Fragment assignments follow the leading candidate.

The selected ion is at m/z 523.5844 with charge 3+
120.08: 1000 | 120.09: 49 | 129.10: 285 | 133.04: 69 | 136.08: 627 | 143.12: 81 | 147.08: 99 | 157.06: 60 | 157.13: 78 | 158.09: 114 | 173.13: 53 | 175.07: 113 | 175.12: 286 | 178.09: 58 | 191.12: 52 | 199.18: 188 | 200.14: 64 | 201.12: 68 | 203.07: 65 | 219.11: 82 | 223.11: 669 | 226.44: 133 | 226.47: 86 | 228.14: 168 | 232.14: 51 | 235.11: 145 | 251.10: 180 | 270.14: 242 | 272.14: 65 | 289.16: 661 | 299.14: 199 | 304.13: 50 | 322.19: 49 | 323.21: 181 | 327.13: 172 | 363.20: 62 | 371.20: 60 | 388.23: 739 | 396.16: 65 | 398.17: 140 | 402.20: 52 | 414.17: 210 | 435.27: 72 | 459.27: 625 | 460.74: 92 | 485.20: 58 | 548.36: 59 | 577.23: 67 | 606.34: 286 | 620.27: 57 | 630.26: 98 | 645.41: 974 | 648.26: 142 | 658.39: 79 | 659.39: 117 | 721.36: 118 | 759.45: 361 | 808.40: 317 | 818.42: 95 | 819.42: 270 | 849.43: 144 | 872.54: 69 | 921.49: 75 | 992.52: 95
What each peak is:
- y1 +R, 175.12
- y2 +G, 232.14
- y3 +G, 289.16
- y4 +V, 388.23
- y5 +A, 459.27
- y6 +F, 606.34
- y7 +D, 721.36
- y8 +S, 808.40
- y9 +I, 921.49
- y10 +A, 992.52
- b2 +SY, 251.10
- b3 +Y, 414.17
- b4 +Y, 577.23
- b5 +A, 648.26
- y1-NH3, 158.09
- y3-NH3, 272.14
- y4-NH3, 371.20
- b3-H2O, 396.16
- b5-H2O, 630.26
- a2, 223.11
- a5, 620.27
- int IS-CO, 173.13
- int FA-CO, 191.12
- int IS, 201.12
- int SD, 203.07
- int FA, 219.11
- int AVG, 228.14
- int YA, 235.11
- int YY-CO, 299.14
- int YY, 327.13
- int YYA, 398.17
- Imm-F, 120.08
- Imm-Y, 136.08
Best candidate: SYYYAISDFAVGGR - 99%
Mods: none | Error: +0.4 ppm | Intensity explained: 64% | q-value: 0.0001 | Protein match: Laminin subunit gamma-1 (LAMC1, P11047) | Residues: 272-285 | Taxon: Homo sapiens | Residues whose order the peaks leave open: S1-Y2
Another precursor seems to contribute: SSLNPILFR (2+), giving b2 175.07, y2 322.19, b4 402.20, y3 435.27, y4 548.36, y5 645.41, y6 759.45, y7 872.54

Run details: Derived from Homo sapiens. Sample conditions: material: decellularized placental extracellular matrix. The proteins underwent trypsin digestion. Run on Orbitrap Exploris 480.